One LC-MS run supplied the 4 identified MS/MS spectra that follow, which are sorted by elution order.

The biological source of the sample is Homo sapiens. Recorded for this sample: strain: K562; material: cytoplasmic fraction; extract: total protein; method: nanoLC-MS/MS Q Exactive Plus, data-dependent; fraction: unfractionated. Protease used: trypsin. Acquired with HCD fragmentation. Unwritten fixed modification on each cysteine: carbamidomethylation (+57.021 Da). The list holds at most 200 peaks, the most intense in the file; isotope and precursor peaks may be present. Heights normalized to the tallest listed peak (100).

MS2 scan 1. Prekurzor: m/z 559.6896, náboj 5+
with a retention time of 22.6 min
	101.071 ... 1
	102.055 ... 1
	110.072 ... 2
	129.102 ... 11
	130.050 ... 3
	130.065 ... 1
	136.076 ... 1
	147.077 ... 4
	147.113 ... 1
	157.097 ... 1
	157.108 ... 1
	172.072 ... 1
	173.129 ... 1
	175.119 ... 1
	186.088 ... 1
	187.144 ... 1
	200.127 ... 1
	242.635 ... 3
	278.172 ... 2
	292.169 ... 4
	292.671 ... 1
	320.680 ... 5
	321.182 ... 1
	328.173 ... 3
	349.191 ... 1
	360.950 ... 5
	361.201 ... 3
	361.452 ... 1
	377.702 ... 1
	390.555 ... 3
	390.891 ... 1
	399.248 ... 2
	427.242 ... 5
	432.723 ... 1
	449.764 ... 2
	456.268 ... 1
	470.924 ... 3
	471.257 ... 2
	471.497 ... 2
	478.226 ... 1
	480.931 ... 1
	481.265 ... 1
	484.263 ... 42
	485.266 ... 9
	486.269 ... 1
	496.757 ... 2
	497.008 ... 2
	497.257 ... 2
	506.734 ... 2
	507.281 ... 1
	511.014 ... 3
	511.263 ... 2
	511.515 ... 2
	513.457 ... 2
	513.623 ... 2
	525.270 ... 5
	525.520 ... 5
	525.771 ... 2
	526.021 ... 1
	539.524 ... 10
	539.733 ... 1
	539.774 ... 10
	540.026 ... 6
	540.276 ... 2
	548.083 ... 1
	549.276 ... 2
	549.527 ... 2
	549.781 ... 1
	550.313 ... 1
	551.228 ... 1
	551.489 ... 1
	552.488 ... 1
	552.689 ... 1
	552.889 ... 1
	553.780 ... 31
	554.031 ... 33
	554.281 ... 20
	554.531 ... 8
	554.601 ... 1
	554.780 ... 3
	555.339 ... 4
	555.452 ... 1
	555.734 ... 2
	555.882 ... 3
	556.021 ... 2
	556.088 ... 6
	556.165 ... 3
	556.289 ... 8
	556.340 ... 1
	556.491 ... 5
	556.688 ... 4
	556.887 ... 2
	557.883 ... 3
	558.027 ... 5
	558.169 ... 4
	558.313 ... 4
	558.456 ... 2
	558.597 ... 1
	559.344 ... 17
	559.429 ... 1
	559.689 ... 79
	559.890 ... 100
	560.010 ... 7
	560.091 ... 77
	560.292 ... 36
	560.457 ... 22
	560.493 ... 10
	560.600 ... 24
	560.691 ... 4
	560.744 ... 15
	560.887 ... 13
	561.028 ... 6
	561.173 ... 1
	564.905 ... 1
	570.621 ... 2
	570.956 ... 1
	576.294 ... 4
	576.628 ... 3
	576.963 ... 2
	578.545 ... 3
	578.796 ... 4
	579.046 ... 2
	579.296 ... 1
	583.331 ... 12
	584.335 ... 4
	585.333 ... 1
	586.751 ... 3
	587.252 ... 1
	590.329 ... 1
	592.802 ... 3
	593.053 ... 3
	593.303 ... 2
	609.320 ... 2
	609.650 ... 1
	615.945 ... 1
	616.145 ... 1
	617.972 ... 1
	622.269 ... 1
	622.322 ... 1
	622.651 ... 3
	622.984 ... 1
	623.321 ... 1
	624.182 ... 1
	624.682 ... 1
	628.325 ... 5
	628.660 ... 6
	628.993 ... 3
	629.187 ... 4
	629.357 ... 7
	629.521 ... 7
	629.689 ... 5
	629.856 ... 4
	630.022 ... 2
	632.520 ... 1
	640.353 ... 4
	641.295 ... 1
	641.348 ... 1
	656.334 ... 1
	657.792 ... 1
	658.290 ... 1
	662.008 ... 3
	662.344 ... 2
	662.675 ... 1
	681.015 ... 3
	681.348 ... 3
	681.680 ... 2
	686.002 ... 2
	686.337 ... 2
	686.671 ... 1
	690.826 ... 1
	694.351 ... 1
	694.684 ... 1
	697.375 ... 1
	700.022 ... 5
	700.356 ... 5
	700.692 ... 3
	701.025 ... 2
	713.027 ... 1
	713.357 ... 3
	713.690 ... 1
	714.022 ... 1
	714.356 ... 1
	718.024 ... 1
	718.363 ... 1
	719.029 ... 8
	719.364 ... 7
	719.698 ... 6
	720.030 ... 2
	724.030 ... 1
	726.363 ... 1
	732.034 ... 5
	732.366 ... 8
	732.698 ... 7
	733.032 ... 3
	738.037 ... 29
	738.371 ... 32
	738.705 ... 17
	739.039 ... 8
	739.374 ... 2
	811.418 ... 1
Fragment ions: 175.119 y1 +R, 449.764 y9(2+), 507.281 y10(2+) +D, 390.555 y11(3+) +R, 480.931 y13(3+) +RD, 576.294 y17(3+), 609.320 y18(3+) +V, 628.325 y19(3+) +G, 662.008 y20(3+) +T, 681.015 y21(3+) +G, 700.022 y22(3+) +G, 719.029 y23(3+) +G, 738.037 y24(3+) +G, 328.173 b4, 427.242 b5 +V, 484.263 b6 +G, 242.635 b6(2+), 583.331 b7 +V, 292.169 b7(2+), 640.353 b8 +G, 320.680 b8(2+), 697.375 b9 +G, 349.191 b9(2+), 377.702 b10(2+) +G, 811.418 b11 +G, 157.108 y1-18, 399.248 a5, 456.268 a6, 555.339 a7, 556.088 p-18(5+), 556.289 p-17(5+), 559.689 p(5+), 172.072 internal GGG, 292.671 b7(2+) M+1, 321.182 b8(2+) M+1, 390.891 y11(3+) M+1, 481.265 y13(3+) M+1, 485.266 b6 M+1, 486.269 b6 M+2, 556.491 p-17(5+) M+1, 556.688 p-17(5+) M+2, 556.887 p-17(5+) M+3, 559.890 p(5+) M+1, 560.091 p(5+) M+2, 560.292 p(5+) M+3, 576.628 y17(3+) M+1, 576.963 y17(3+) M+2, 584.335 b7 M+1, 585.333 b7 M+2, 609.650 y18(3+) M+1, 628.660 y19(3+) M+1, 628.993 y19(3+) M+2, 662.344 y20(3+) M+1, 662.675 y20(3+) M+2, 681.348 y21(3+) M+1, 681.680 y21(3+) M+2, 700.356 y22(3+) M+1, 700.692 y22(3+) M+2, 701.025 y22(3+) M+3, 719.364 y23(3+) M+1, 719.698 y23(3+) M+2, 720.030 y23(3+) M+3, 738.371 y24(3+) M+1, 738.705 y24(3+) M+2, 739.039 y24(3+) M+3
Proposed peptide: RGGGVGVGGGGTGVGGGDRDRDSGVVGARPR
Probability: 99%
Competing matches: none found
Monoisotopic mass: 2793.4091 Da; Error: +0.9 ppm; Source protein: OTU domain-containing protein 5 (OTUD5, Q96G74); Residues: 32-62; Measured neutral mass: 2793.412 Da

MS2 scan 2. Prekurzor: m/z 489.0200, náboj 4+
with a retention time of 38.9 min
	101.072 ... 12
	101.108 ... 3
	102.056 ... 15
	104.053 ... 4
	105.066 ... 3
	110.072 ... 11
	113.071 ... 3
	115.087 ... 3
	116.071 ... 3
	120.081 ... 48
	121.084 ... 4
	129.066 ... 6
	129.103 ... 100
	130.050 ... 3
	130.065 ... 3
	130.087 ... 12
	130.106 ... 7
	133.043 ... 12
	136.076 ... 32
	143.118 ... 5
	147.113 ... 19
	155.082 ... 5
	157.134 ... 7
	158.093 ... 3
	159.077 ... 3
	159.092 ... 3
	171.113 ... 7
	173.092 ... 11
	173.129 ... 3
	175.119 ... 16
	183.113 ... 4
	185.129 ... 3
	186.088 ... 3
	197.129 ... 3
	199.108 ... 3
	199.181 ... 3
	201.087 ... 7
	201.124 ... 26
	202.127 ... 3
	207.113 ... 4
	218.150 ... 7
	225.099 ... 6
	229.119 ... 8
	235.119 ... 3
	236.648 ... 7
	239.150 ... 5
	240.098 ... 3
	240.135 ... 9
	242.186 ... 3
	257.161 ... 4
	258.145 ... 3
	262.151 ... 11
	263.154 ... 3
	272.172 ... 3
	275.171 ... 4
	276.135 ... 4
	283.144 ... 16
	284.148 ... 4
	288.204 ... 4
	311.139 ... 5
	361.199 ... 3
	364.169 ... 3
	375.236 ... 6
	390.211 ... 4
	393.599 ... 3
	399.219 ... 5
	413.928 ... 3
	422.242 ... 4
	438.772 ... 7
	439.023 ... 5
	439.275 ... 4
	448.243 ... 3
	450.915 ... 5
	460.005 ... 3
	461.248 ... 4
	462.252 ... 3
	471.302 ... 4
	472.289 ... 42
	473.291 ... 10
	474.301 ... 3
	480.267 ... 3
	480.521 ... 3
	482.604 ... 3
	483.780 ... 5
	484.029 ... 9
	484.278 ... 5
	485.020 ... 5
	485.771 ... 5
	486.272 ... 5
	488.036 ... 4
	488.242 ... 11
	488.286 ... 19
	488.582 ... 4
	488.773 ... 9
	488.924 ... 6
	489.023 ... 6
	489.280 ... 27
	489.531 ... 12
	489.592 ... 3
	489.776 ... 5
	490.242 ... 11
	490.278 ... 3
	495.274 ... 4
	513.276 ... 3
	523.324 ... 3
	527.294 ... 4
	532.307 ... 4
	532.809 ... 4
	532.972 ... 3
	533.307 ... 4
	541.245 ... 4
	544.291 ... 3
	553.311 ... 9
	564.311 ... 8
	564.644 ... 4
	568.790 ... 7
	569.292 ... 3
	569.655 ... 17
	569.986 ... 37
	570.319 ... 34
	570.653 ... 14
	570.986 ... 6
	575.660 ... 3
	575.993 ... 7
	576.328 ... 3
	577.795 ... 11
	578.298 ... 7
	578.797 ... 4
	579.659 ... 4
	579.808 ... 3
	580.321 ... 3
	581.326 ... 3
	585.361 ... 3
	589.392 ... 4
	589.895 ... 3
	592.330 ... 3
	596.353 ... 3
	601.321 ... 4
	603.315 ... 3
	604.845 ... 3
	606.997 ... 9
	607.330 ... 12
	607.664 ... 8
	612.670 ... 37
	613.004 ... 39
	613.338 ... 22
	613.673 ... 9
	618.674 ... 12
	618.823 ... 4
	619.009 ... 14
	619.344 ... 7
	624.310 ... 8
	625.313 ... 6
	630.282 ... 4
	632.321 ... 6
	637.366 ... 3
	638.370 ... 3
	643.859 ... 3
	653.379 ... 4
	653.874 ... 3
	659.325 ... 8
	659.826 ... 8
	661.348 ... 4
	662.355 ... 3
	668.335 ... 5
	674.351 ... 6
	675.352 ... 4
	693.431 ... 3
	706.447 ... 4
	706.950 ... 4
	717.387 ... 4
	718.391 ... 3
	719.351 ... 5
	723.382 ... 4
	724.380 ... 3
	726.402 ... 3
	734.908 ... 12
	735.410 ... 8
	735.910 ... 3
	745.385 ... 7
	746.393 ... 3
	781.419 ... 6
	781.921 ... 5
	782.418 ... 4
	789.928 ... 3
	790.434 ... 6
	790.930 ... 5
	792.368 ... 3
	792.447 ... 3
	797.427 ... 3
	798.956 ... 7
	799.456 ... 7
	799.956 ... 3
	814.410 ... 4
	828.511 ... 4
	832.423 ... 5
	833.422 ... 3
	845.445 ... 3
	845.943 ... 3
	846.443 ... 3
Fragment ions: 147.113 y1 +K, 275.171 y2 +Q, 422.242 y3 +F, 532.307 y8(2+), 596.353 y9(2+) +K, 653.379 y10(2+) +N, 734.908 y11(2+) +Y, 798.956 y12(2+) +K, 532.972 y12(3+), 575.660 y13(3+) +Q, 618.674 y14(3+) +E, 229.119 b2 +VE, 129.103 y1-18, 130.087 y1-17, 257.161 y2-18, 258.145 y2-17, 726.402 y11-17(2+), 201.124 a2, 489.023 p(4+), 101.072 Imm-Q, 101.108 Imm-K, 102.056 Imm-E, 120.081 Imm-F, 136.076 Imm-Y, 121.084 Imm-F M+1, 202.127 a2 M+1, 532.809 y8(2+) M+1, 533.307 y12(3+) M+1, 575.993 y13(3+) M+1, 576.328 y13(3+) M+2, 619.009 y14(3+) M+1, 619.344 y14(3+) M+2, 735.410 y11(2+) M+1, 735.910 y11(2+) M+2, 799.456 y12(2+) M+1, 799.956 y12(2+) M+2
Proposed peptide: VEQKYNKLRQPFFQK
Probability: 90%
Competing matches: none found
Monoisotopic mass: 1952.0632 Da; Error: -6.3 ppm; Measured neutral mass: 1952.051 Da

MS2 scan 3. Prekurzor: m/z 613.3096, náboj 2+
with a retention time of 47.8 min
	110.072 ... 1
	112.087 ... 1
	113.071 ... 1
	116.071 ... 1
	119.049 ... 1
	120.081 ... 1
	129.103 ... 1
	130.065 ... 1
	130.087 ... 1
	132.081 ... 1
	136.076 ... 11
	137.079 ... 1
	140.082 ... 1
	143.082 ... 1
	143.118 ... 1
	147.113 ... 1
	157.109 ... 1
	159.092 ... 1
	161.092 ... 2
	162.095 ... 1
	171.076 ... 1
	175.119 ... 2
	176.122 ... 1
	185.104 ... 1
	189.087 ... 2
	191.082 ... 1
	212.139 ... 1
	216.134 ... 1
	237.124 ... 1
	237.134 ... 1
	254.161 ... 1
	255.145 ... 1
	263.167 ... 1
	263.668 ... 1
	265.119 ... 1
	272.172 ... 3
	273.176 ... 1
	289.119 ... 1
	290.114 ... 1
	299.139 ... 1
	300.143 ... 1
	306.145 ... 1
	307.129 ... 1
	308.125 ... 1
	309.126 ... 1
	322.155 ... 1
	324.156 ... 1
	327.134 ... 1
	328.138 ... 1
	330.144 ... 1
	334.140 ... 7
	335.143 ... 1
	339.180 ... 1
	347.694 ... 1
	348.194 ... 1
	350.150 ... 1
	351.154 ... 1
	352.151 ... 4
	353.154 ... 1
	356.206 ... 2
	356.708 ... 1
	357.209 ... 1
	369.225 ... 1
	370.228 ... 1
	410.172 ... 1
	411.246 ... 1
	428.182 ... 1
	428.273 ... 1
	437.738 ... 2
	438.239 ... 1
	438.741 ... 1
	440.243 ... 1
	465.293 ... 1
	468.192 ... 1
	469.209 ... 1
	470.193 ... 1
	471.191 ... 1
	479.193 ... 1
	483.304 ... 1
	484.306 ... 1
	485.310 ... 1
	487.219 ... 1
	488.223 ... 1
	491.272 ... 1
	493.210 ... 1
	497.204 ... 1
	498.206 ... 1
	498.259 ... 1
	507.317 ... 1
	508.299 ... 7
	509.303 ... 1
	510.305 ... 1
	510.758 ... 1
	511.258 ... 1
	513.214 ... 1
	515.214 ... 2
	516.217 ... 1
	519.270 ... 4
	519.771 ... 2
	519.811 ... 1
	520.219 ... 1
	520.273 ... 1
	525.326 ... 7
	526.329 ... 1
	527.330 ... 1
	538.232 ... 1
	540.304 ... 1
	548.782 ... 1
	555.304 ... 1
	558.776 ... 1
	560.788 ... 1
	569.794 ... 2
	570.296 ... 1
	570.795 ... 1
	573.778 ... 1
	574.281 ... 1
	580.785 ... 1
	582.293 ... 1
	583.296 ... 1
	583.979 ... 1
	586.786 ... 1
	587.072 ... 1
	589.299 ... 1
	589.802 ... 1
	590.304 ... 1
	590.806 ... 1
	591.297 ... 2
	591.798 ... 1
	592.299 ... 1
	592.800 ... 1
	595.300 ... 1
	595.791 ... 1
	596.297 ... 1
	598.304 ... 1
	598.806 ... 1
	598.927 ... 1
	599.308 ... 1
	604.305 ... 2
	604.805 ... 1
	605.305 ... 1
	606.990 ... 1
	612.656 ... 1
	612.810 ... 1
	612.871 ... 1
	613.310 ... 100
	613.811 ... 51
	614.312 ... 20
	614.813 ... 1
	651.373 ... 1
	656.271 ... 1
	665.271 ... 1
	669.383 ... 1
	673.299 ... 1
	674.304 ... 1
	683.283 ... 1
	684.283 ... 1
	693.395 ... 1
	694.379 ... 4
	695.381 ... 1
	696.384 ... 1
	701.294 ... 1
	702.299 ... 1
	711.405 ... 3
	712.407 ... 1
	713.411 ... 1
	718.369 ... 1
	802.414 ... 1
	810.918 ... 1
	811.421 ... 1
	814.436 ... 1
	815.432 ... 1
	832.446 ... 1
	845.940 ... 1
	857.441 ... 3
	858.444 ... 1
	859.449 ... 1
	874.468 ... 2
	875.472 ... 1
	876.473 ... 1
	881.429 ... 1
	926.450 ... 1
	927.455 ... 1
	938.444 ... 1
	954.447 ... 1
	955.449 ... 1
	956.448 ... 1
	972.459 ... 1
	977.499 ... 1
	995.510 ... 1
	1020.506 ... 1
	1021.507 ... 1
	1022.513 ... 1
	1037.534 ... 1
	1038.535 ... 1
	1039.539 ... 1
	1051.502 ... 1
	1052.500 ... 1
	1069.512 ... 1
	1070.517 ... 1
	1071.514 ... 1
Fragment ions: 175.119 y1 +R, 272.172 y2 +P, 428.273 y3 +R, 525.326 y4 +P, 263.167 y4(2+), 711.405 y5 +W, 356.206 y5(2+), 874.468 y6 +Y, 437.738 y6(2+), 1037.534 y7 +Y, 519.270 y7(2+), 569.794 y8(2+) +T, 189.087 b2 +ST, 352.151 b3 +Y, 515.214 b4 +Y, 701.294 b5 +W, 954.447 b7 +PR, 1051.502 b8 +P, 157.109 y1-18, 254.161 y2-18, 255.145 y2-17, 411.246 y3-17, 507.317 y4-18, 508.299 y4-17, 694.379 y5-17, 347.694 y5-17(2+), 857.441 y6-17, 1020.506 y7-17, 510.758 y7-17(2+), 560.788 y8-18(2+), 171.076 b2-18, 334.140 b3-18, 497.204 b4-18, 683.283 b5-18, 469.209 b7-17(2+), 161.092 a2, 324.156 a3, 487.219 a4, 673.299 a5, 926.450 a7, 604.305 p-18(2+), 613.310 p(2+), 237.124 internal TY-28, 265.119 internal TY, 299.139 internal YY-28, 322.155 internal YW-28, 327.134 internal YY, 350.150 internal YW, 410.172 internal TYY-18, 428.182 internal TYY, 440.243 internal WPR, 513.214 internal YYW, 112.087 Imm-R-17, 136.076 Imm-Y, 159.092 Imm-W, 137.079 Imm-Y M+1, 162.095 a2 M+1, 176.122 y1 M+1, 263.668 y4(2+) M+1, 273.176 y2 M+1, 300.143 internal YY-28 M+1, 328.138 internal YY M+1, 335.143 b3-18 M+1, 348.194 y5-17(2+) M+1, 351.154 internal YW M+1, 353.154 b3 M+1, 356.708 y5(2+) M+1, 357.209 y5(2+) M+2, 438.239 y6(2+) M+1, 438.741 y6(2+) M+2, 488.223 a4 M+1, 498.206 b4-18 M+1, 509.303 y4-17 M+1, 510.305 y4-17 M+2, 511.258 y7-17(2+) M+1, 516.217 b4 M+1, 519.771 y7(2+) M+1, 520.273 y7(2+) M+2, 526.329 y4 M+1, 527.330 y4 M+2, 570.296 y8(2+) M+1, 570.795 y8(2+) M+2, 604.805 p-18(2+) M+1, 605.305 p-18(2+) M+2, 613.811 p(2+) M+1, 614.312 p(2+) M+2, 614.813 p(2+) M+3, 674.304 a5 M+1, 684.283 b5-18 M+1, 695.381 y5-17 M+1, 696.384 y5-17 M+2, 702.299 b5 M+1, 712.407 y5 M+1, 713.411 y5 M+2, 858.444 y6-17 M+1, 859.449 y6-17 M+2, 875.472 y6 M+1, 876.473 y6 M+2, 927.455 a7 M+1, 955.449 b7 M+1, 956.448 b7 M+2, 1021.507 y7-17 M+1, 1022.513 y7-17 M+2, 1038.535 y7 M+1, 1039.539 y7 M+2, 1052.500 b8 M+1
Proposed peptide: STYYWPRPR
Probability: 99%
Competing matches: none found
Monoisotopic mass: 1224.6040 Da; Error: +0.5 ppm; Measured neutral mass: 1224.605 Da

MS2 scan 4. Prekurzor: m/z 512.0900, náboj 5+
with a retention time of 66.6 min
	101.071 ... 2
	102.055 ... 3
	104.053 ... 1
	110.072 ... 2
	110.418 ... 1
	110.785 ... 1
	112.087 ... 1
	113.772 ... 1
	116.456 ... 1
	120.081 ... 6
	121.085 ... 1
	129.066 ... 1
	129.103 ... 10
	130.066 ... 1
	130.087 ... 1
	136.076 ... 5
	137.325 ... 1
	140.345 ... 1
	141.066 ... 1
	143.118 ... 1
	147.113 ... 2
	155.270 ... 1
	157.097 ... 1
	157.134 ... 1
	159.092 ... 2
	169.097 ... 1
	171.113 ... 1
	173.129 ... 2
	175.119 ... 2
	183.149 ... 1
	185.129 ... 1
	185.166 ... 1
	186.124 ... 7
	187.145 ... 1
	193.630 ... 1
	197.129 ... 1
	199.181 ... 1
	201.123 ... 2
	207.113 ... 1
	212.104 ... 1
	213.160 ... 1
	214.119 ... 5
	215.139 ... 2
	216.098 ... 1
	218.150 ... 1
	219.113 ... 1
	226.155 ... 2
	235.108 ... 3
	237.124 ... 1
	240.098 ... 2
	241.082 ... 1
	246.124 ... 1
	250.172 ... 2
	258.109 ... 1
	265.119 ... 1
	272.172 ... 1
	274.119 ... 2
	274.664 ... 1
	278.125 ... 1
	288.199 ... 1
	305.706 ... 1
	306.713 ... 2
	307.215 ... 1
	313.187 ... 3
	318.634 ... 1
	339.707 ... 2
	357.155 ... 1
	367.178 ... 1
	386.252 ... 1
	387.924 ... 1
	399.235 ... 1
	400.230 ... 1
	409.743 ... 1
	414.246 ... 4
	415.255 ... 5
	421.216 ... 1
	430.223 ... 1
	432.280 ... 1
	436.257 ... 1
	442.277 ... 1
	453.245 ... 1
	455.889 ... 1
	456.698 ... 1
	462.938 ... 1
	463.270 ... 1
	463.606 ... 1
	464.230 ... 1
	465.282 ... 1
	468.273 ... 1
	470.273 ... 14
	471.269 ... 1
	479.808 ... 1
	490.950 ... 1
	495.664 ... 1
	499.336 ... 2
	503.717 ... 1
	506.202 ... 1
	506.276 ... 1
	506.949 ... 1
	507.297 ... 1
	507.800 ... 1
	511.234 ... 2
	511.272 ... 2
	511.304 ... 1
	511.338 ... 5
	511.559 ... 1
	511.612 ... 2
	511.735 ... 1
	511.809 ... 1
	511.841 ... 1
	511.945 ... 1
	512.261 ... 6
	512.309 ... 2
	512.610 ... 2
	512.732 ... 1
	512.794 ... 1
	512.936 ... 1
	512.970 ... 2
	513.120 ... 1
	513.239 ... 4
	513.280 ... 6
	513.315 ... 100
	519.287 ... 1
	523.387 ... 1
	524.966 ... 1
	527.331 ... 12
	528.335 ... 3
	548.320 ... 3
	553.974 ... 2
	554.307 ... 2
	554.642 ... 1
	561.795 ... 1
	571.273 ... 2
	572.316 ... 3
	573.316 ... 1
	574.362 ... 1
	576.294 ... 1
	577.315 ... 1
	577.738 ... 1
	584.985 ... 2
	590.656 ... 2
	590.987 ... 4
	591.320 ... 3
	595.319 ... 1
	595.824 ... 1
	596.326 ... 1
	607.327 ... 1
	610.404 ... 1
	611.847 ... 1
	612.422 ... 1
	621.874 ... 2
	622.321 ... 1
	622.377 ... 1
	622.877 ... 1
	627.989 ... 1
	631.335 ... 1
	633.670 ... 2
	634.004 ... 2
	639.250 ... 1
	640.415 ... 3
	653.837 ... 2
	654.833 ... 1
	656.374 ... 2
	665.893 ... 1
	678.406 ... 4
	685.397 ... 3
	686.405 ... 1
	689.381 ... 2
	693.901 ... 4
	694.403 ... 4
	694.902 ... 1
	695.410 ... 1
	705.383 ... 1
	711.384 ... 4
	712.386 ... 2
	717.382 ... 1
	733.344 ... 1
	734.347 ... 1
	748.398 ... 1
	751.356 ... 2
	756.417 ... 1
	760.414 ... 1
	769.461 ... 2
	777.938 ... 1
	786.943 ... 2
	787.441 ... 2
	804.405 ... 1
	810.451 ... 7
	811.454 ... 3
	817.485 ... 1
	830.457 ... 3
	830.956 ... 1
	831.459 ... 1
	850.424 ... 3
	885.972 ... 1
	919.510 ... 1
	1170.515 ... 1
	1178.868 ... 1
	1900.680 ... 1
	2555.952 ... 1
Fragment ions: 147.113 y1 +K, 218.150 y2 +A, 574.362 y6, 689.381 y7 +D, 817.485 y8 +K, 621.874 y12(2+), 693.901 y14(2+) +GS, 462.938 y14(3+), 786.943 y15(2+) +W, 524.966 y15(3+), 830.457 y16(2+) +S, 553.974 y16(3+), 414.246 b4, 527.331 b5 +I, 640.415 b6 +I, 769.461 b7 +E, 129.103 y1-18, 130.087 y1-17, 201.123 y2-17, 685.397 y14-17(2+), 777.938 y15-18(2+), 885.972 y17-17(2+), 386.252 a4, 499.336 a5, 612.422 a6, 313.187 internal SPK, 101.071 Imm-Q, 102.055 Imm-E, 112.087 Imm-R-17, 159.092 Imm-W, 463.270 y14(3+) M+1, 463.606 y14(3+) M+2, 528.335 b5 M+1, 554.307 y16(3+) M+1, 554.642 y16(3+) M+2, 622.377 y12(2+) M+1, 622.877 y12(2+) M+2, 694.403 y14(2+) M+1, 694.902 y14(2+) M+2, 695.410 y14(2+) M+3, 787.441 y15(2+) M+1, 830.956 y16(2+) M+1, 831.459 y16(2+) M+2
Proposed peptide: GRTVIIEQSWGSPKVTKDGVTVAK
Probability: 90%
Competing matches: none found
Monoisotopic mass: 2555.4071 Da; Error: +2.5 ppm; Source protein: 60 kDa heat shock protein, mitochondrial (HSPD1, P10809); Residues: 59-82; Measured neutral mass: 2555.414 Da